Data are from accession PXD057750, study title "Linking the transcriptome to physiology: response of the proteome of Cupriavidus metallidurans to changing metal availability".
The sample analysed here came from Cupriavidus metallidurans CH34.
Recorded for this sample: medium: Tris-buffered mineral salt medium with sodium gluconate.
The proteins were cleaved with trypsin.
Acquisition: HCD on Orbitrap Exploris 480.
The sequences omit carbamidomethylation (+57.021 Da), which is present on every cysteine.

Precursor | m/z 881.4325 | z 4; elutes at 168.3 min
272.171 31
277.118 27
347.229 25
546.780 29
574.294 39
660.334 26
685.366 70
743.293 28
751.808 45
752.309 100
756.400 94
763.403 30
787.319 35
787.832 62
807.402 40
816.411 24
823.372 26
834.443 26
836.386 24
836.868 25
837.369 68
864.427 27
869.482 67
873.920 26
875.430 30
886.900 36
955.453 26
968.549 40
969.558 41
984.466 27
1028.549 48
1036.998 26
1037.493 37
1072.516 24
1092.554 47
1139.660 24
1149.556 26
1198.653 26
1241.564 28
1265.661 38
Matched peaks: {"347.229": "y3 +SLK", "763.403": "y7", "834.443": "y8 +A", "1265.661": "y12", "816.411": "y16++", "873.920": "y17++ +D", "955.453": "y18++ +Y", "1036.998": "y19++ +Y", "1072.516": "y20++ +A", "660.334": "b7", "807.402": "b8 +F", "1037.493": "y19++ 13C"}
What it could be:
1. ALFEAAGFPVVNYAYYDAASHGLNFAGMVESLK (confidence 0.90)
Chemical formula: C164H236N38O47S
Share of listed intensity explained: 23%
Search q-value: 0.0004
Protein match: Aminotransferase (tyrB, Q1LPM2)
Neutral mass: 3521.701 Da